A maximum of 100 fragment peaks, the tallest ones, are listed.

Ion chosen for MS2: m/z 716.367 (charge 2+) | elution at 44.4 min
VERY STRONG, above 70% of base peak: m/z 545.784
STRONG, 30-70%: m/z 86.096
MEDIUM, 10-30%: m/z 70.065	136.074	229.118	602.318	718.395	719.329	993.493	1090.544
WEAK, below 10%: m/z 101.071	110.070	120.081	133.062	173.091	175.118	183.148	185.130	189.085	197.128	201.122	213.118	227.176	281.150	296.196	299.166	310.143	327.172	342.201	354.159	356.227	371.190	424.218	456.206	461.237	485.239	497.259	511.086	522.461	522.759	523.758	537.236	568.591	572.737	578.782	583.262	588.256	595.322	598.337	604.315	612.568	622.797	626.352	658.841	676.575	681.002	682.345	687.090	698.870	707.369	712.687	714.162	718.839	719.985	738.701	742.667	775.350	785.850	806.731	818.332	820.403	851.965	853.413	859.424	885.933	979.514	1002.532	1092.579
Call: IDLPPDVSSSVFR
Chance of being right: 90%
Other possibilities: nothing close
Mods: none | Monoisotopic mass: 1430.7405 Da | Intensity explained: 48% | Cleavages seen: 6 of 12 | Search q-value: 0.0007 | Neutral mass: 1430.719 Da | Residues whose order the peaks leave open: I1-D2, P5-V7, S9-F12
Fragment ions: 70.065 Imm-P | 86.096 Imm-L/I | 120.081 Imm-F | 175.118 y(1) | 201.122 a(2) | 229.118 b(2) | 342.201 b(3) | 497.259 y(9)^2 | 545.784 y(10)^2 | 595.322 y(5) | 602.318 y(11)^2 | 682.345 y(6) | 707.369 p-H2O^2 | 993.493 y(9) | 1090.544 y(10)

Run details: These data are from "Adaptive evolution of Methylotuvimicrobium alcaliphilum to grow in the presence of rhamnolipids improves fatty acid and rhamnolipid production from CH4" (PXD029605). Taxon: Methylotuvimicrobium alcaliphilum 20Z. The sample: material: cells; medium: Pi medium with methane. Enzyme used for proteolysis: trypsin. The peptides were measured on 6550 iFunnel Q-TOF LC/MS.